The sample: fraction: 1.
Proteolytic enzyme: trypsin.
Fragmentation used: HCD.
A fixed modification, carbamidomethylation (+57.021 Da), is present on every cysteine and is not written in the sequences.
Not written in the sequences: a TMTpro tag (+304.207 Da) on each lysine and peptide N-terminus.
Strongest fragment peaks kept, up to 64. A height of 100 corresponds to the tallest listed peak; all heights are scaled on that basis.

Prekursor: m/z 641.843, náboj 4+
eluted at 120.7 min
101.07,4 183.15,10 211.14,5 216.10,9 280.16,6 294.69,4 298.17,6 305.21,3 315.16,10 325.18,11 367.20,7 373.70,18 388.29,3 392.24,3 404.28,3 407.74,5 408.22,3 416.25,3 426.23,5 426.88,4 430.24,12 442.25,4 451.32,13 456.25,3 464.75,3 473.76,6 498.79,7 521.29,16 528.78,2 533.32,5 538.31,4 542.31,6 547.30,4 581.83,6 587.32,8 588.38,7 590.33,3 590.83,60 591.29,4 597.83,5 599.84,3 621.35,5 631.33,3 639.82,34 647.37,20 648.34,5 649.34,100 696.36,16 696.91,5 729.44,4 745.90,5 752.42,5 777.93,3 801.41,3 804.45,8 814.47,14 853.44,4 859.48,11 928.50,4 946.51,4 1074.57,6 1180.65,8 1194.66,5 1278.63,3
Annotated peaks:
ion	m/z
Q immonium	101.07
int(PL-CO)	183.15
int(PL)	211.14
int(SQ)	216.10
int(PLS-H2O)	280.16
y2 2+	294.69
int(PLS)	298.17
tag ion	305.21
int(SQV)	315.16
b1	392.24
y4 2+	407.74
int(QPLS)	426.23
y8 3+	426.88
y5-H3PO4 2+	442.25
y1	451.32
y6-H3PO4 2+	498.79
b2	521.29
y7-H3PO4 2+	542.31
y2	588.38
y8-H3PO4 2+	590.83
y7 2+	591.29
a3	621.35
b3-H2O	631.33
y8 2+	639.82
y9-H3PO4 2+	647.37
b3	649.34
y9 2+	696.36
y10-H3PO4 2+	696.91
y10 2+	745.90
y11-NH3 2+	801.41
y12-H3PO4 2+	804.45
y4	814.47
y12 2+	853.44
b5	859.48
b6-H2O	928.50
b6	946.51
b7	1074.57
y8-H3PO4	1180.65
y8	1278.63
Top candidate: SEQPLSQVLPSLS[+79.9663]PEHK
Reliability: 0.98
Modifications: phosphorylation on S13
Calculated monoisotopic mass: 2563.3544 Da
Matched intensity: 77%
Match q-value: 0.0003
Neutral mass: 2563.343 Da
Residues whose order the peaks leave open: P4-L5, S11-S13, P14-E15